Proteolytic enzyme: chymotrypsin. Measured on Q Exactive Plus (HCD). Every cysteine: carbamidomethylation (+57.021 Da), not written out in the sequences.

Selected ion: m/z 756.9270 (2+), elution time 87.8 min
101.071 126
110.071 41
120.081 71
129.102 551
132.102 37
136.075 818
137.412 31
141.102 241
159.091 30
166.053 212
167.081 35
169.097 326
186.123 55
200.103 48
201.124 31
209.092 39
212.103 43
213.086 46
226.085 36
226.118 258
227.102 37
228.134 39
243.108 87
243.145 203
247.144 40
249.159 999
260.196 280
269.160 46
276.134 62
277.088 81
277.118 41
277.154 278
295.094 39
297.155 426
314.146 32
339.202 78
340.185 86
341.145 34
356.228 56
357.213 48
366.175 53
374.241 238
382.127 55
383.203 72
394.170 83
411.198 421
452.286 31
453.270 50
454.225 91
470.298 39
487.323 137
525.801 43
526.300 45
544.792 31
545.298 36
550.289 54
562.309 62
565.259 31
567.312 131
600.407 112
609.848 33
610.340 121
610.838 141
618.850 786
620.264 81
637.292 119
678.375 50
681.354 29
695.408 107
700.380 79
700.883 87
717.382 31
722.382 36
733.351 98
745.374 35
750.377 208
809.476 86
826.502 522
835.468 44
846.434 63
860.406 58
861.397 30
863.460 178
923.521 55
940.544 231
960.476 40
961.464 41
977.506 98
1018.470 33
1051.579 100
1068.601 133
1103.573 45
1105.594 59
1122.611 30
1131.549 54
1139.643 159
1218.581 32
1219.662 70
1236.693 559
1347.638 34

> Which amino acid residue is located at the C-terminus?
Leucine or isoleucine, written L/I.

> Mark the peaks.
a2 (249.159); immonium Y (136.075); y11 2+ (618.850); y11 (1236.693); y7 (826.502); internal PAQ (297.155); internal PAQN (411.198); internal PA (169.097); y2 (260.196); b2 (277.154); internal PA-CO (141.102); y3 (374.241); y8 (940.544); internal NK (243.145); y10 (1139.643); y11-NH3 2+ 13C (610.838); y4 (487.323); y9 (1068.601); internal PELLN (567.312); immonium Q (101.071); y11-NH3 2+ (610.340); internal PAQNPE (637.292); y5 (600.407); internal PELLNK (695.408); y9-NH3 (1051.579); internal NPEL (454.225); internal QN (243.108); y12 2+ 13C (700.883); internal PEL (340.185); y7-NH3 (809.476); y12 2+ (700.380); y11-NH3 (1219.662); y3-H2O (356.228); y8-NH3 (923.521); internal PELL (453.270); internal AQ (200.103); y3-NH3 (357.213); y9-H2O 2+ 13C (526.300); y9-H2O 2+ (525.801); internal NP (212.103); internal LN (228.134); y4-NH3 (470.298); internal PE-H2O (209.092); internal PE (227.102); y1 (132.102); internal NPE (341.145); y11-H2O 2+ (609.848); internal AQN (314.146); y10-NH3 (1122.611)

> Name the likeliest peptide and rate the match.
IYPAQNPELLNKL
Chance of being right: 0.99